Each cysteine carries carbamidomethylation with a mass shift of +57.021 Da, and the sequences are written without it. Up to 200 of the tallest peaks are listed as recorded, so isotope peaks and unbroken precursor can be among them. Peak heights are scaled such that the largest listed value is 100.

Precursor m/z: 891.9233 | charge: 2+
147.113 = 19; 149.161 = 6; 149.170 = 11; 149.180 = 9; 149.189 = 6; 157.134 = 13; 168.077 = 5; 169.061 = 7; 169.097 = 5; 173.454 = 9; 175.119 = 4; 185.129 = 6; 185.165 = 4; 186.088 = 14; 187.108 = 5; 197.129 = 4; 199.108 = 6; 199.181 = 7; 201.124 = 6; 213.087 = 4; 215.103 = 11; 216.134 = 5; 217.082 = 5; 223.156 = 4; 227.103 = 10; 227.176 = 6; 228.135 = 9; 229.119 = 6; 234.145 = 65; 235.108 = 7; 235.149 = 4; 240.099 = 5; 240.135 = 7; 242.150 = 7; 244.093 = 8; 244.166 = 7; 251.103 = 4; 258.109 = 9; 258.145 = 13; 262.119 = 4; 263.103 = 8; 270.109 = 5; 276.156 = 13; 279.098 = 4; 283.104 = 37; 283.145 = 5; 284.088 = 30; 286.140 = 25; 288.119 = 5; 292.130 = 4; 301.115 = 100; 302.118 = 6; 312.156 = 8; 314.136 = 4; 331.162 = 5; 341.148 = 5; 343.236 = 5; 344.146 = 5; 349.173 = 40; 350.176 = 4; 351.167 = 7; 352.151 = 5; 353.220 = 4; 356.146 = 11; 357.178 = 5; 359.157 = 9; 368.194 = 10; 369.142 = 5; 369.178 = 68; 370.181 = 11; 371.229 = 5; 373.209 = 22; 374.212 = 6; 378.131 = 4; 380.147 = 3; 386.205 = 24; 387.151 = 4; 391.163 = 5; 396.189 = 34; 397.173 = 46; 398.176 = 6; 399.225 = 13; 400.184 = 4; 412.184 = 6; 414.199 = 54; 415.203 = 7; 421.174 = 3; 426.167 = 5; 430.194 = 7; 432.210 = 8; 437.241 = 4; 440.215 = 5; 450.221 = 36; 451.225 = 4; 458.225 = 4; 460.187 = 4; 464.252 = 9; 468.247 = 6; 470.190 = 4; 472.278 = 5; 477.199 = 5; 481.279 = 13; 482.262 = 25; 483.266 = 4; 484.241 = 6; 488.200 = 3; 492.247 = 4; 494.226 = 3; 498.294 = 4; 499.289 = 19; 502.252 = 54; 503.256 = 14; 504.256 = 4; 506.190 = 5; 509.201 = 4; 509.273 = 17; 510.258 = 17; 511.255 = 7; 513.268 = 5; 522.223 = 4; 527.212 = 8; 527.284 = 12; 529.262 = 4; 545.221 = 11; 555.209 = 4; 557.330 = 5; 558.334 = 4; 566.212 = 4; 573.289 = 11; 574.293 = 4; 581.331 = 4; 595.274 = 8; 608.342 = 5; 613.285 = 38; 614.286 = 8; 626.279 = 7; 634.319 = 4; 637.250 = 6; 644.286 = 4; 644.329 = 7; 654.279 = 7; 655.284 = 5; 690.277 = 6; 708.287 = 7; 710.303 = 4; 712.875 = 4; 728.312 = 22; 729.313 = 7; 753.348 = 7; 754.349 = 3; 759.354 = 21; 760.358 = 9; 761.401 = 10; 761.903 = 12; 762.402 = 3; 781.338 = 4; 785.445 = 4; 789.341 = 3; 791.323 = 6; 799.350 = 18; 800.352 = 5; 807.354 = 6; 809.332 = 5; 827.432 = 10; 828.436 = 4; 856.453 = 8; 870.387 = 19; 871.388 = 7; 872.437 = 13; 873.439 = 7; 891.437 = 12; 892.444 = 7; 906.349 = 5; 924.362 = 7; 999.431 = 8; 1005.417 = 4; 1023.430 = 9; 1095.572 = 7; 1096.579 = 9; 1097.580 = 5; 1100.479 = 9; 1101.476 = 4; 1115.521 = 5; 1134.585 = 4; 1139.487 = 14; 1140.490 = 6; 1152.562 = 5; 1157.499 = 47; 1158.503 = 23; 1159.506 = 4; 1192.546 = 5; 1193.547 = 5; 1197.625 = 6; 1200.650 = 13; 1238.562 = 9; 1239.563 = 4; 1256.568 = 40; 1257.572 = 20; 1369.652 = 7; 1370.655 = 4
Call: QGDLIVGTEAADYTN(deam)SK
ID confidence: almost certain
Could also be: nothing close
Modified residues: deamidation on N15
Error: +0.1 ppm
Bond coverage: 15 of 16
Protein: Autotransporter beta-domain protein (HMPREF0397_1283, D5RDJ8)
Location: 1923-1939
Species: Fusobacterium nucleatum
Measured neutral mass: 1781.832 Da
Matched peaks:
147.113 y(1)
168.077 b(2)-H2O
169.061 b(2)-NH3
186.088 b(2)
199.181 internal LI-CO
201.124 internal DL-CO
216.134 y(2)-H2O
217.082 internal TN(deam)
227.176 internal LI
229.119 internal DL
234.145 y(2)
235.149 y(2) isotope
240.135 internal VGT-H2O
251.103 internal DY-CO
258.109 internal AAD
258.145 internal VGT
270.109 internal GTE-H2O
279.098 internal DY
283.104 b(3)-H2O
284.088 b(3)-NH3
286.140 internal GDL
288.119 internal GTE
301.115 b(3)
302.118 b(3) isotope
331.162 y(3)-H2O
349.173 y(3)
350.176 y(3) isotope
359.157 internal GTEA
371.229 internal IVGT
380.147 internal DYT
386.205 a(4)
387.151 internal EAAD
396.189 b(4)-H2O
397.173 b(4)-NH3
398.176 b(4)-NH3 isotope
399.225 internal GDLI
414.199 b(4)
415.203 b(4) isotope
421.174 internal AADY
432.210 y(4)-H2O
450.221 y(4)
451.225 y(4) isotope
499.289 a(5)
509.273 b(5)-H2O
510.258 b(5)-NH3
527.284 b(5)
595.274 y(5)-H2O
608.342 b(6)-H2O
613.285 y(5)
614.286 y(5) isotope
710.303 y(6)-H2O
728.312 y(6)
729.313 y(6) isotope
781.338 y(7)-H2O
799.350 y(7)
800.352 y(7) isotope
870.387 y(8)
871.388 y(8) isotope
999.431 y(9)
1100.479 y(10)
1101.476 y(10) isotope
1139.487 y(11)-H2O
1140.490 y(11)-H2O isotope
1152.562 b(12)-H2O
1157.499 y(11)
1158.503 y(11) isotope
1159.506 y(11) 2nd isotope
1238.562 y(12)-H2O
1239.563 y(12)-H2O isotope
1256.568 y(12)
1257.572 y(12) isotope
1369.652 y(13)
1370.655 y(13) isotope

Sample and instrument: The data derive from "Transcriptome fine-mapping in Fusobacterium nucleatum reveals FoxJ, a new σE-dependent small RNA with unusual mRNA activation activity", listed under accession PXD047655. In terms of species, the sample is from Fusobacterium nucleatum subsp. nucleatum ATCC 23726. Sample details: strain: ATCC 23726; material: cells; genome: NZ_CP028109.1. Proteolytic enzyme: trypsin. Peptides were fragmented with HCD and the spectra were recorded on Orbitrap Fusion.